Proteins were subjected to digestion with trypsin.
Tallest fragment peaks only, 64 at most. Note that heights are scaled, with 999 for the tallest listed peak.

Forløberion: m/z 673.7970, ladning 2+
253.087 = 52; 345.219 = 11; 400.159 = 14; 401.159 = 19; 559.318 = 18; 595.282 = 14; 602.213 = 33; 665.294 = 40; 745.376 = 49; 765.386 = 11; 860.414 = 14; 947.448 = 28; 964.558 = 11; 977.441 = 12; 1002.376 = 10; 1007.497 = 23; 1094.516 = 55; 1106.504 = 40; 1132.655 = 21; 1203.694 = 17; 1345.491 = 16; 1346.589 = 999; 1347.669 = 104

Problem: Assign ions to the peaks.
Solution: 345.219 y3, 400.159 b3, 559.318 y5, 602.213 b5, 665.294 p-NH3 2+, 745.376 y7, 860.414 y8, 947.448 y9, 1002.376 b9, 1094.516 y10, 1346.589 p

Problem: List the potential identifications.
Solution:
- HDFSDADVDGLR - near certain